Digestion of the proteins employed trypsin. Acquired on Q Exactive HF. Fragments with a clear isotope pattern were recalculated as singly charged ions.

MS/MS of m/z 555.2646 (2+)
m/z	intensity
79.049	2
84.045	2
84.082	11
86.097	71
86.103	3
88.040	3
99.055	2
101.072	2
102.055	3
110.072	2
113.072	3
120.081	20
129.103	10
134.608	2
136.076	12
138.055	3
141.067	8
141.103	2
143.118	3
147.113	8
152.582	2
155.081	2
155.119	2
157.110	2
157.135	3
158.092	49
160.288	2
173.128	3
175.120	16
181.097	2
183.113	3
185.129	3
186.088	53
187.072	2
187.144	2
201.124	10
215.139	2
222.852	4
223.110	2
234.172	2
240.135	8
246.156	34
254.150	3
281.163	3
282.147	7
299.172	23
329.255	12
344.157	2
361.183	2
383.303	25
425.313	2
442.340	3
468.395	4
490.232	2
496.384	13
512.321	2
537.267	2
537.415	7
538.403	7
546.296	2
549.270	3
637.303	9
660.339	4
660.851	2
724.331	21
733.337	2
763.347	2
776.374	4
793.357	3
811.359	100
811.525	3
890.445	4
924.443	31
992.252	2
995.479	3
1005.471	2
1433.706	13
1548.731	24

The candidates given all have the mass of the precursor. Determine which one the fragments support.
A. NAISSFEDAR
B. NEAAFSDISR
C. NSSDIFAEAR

Answer: A
Compare the matched b and y ions: 11 for A, 2 for B and 3 for C.

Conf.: very strong
Matched peaks: 84.05 (imm. E-H2O), 86.10 (imm. L/I), 88.04 (imm. D), 102.06 (imm. E), 120.08 (imm. F), 157.11 (y1-H2O), 157.14 (internal AI-CO), 158.09 (a2), 173.13 (internal IS-CO), 175.12 (y1), 183.11 (internal IS-H2O), 185.13 (internal AI), 186.09 (b2), 187.07 (internal DA), 201.12 (internal IS), 246.16 (y2), 281.16 (b3-H2O), 282.15 (b3-NH3), 299.17 (b3), 344.16 (y3-NH3), 361.18 (y3), 490.23 (y4), 637.30 (y5), 724.33 (y6), 793.36 (y7-H2O), 811.36 (y7), 924.44 (y8), 995.48 (y9)